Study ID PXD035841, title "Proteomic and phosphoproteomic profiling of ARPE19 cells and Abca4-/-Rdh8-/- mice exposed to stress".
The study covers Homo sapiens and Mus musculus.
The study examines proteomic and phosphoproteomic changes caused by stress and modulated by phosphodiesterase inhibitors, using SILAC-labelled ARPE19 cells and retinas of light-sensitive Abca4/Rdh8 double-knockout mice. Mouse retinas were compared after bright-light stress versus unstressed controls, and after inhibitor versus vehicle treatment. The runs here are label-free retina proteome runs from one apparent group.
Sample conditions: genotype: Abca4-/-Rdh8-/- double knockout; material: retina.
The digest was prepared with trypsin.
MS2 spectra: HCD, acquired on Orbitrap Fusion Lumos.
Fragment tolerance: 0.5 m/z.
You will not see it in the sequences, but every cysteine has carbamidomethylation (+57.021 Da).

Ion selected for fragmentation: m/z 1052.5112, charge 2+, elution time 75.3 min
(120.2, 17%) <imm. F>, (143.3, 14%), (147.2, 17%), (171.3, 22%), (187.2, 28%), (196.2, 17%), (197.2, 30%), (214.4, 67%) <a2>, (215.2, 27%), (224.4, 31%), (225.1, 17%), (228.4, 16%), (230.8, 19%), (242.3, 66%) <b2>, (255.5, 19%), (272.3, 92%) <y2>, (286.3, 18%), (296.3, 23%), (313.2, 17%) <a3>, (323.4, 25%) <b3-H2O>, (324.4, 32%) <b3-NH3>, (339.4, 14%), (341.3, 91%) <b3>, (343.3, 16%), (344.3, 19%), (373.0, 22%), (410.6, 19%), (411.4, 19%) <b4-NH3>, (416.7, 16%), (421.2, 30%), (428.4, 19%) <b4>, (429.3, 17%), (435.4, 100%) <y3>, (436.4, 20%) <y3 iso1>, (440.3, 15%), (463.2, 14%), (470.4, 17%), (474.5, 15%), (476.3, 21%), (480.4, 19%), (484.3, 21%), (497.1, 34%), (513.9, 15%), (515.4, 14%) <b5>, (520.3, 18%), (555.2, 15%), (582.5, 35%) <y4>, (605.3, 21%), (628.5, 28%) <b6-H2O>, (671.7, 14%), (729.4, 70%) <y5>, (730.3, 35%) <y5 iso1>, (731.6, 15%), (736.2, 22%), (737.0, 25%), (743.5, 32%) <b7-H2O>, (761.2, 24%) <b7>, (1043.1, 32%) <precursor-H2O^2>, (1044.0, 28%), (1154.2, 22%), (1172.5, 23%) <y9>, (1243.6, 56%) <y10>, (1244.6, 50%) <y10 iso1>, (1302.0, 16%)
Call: QLVSSMDVAETNVFFYPR with an M+1 precursor
Reliability: highly likely
Modified residues: none; Elemental formula: C95H143N23O29S; Explained intensity: 54%; Cleavages seen: 11 of 17; Order taken from the database: Q1-L2, M6-D7, E10-V13, P17-R18